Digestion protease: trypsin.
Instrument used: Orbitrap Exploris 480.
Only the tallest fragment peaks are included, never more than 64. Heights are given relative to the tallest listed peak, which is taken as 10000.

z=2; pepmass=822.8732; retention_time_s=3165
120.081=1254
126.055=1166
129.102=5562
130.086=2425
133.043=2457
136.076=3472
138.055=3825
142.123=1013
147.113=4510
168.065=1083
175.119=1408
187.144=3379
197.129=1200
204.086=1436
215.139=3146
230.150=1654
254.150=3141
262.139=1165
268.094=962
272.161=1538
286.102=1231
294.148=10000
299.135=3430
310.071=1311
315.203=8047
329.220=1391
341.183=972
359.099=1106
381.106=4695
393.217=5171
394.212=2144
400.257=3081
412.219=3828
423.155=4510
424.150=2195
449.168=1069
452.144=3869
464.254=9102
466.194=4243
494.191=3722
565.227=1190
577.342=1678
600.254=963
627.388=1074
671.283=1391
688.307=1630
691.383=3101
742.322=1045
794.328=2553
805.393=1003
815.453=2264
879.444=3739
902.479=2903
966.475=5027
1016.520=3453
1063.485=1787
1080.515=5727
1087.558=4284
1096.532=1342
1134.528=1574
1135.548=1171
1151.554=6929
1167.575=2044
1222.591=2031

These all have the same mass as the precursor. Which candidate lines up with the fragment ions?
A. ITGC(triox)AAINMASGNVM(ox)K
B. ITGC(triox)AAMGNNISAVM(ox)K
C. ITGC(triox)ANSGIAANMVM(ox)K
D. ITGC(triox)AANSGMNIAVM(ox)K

Candidate D. Matched b and y ions by option: 11 for A, 12 for B, 9 for C and 16 for D.

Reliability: probable
Peak labels:
y2: 294.15
y4: 464.25
y11: 1151.55
y10: 1080.52
y1-H2O: 129.10
y3: 393.22
y9: 966.48
internal-TGC(triox)A: 381.11
y1: 147.11
b4: 423.16
y11-CH4SO: 1087.56
a5: 466.19
y8: 879.44
b5: 494.19
y10-CH4SO: 1016.52
a2: 187.14
b2: 215.14
b3-H2O: 254.15
y6: 691.38
y4-CH4SO: 400.26
y9-CH4SO: 902.48
y1-NH3: 130.09
y12: 1222.59
y10-NH3: 1063.49
y5: 577.34
y2-CH4SO: 230.15
y11-NH3: 1134.53
b3: 272.16
y3-CH4SO: 329.22
internal-TGC(triox): 310.07
b2-H2O: 197.13
b6: 565.23
y7-NH3: 805.39